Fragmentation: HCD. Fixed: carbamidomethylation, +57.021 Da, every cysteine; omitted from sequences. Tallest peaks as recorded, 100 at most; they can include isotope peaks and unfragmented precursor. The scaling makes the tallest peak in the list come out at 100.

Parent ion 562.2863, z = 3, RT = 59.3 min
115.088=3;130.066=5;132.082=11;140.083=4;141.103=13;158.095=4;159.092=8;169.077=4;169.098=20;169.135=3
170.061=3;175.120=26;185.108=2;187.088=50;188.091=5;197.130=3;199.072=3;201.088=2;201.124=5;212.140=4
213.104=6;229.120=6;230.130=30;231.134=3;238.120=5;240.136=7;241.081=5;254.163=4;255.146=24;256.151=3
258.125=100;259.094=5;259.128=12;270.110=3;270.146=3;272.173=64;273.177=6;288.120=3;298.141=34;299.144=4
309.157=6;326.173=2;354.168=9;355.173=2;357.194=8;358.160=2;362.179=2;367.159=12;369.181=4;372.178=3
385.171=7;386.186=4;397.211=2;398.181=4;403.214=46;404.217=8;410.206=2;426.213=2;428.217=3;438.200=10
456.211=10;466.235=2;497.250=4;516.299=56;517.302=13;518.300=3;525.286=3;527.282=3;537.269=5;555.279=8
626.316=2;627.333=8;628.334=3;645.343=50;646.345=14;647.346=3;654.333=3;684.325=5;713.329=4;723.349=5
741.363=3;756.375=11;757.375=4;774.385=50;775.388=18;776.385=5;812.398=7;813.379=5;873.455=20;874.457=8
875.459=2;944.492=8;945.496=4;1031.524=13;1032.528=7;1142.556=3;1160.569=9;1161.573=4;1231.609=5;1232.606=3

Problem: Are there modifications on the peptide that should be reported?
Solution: No reportable modification.

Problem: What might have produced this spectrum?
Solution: AWVPAESAVEELMPR, near certain, 99%

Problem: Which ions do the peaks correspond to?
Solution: 258.125 b2 | 272.173 y2 | 516.299 y4 | 774.385 y6 | 645.343 y5 | 403.214 y3 | 298.141 int(PAE) | 230.130 a2 | 175.120 y1 | 255.146 y2-NH3 | 873.455 y7 | 169.098 int(PA) | 775.388 y6 isotope | 646.345 y5 isotope | 1031.524 y9 | 517.302 y4 isotope | 141.103 int(PA-CO) | 259.128 b2 isotope | 756.375 y6-H2O | 456.211 int(PAESA) | 354.168 int(EEL-H2O) | 1160.569 y10 | 944.492 y8 | 159.092 immonium W | 874.457 y7 isotope | 555.279 int(PAESAV) | 357.194 b3 | 627.333 y5-H2O | 404.217 y3 isotope | 1032.528 y9 isotope | 812.398 b8 | 273.177 y2 isotope | 229.120 int(VE) | 1231.609 y11 | 259.094 int(EE) | 201.124 int(VE-CO) | 723.349 b7-H2O | 241.081 int(EE-H2O) | 776.385 y6 2nd isotope | 757.375 y6-H2O isotope | 1161.573 y10 isotope | 299.144 int(PAE) isotope | 386.186 y3-NH3 | 254.163 y2-H2O | 945.496 y8 isotope | 158.095 y1-NH3 | 654.333 b6 | 270.110 int(AES-H2O) | 741.363 b7 | 231.134 a2 isotope | 1232.606 y11 isotope | 169.135 int(VP-CO) | 647.346 y5 2nd isotope | 1142.556 y10-H2O | 628.334 y5-H2O isotope | 256.151 y2-NH3 isotope | 525.286 b5 | 197.130 int(VP) | 288.120 int(AES) | 372.178 int(EEL) | 201.088 int(AE) | 875.459 y7 2nd isotope | 397.211 int(VPAE) | 358.160 int(VEE) | 355.173 int(EEL-H2O) isotope

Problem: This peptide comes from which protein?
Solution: Gem-associated protein 2 (GEMIN2, O14893), residues 13 to 27.

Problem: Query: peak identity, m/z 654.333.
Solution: At m/z 654.333: b6, corresponding to the first 6 residues (AWVPAE), charge 1+.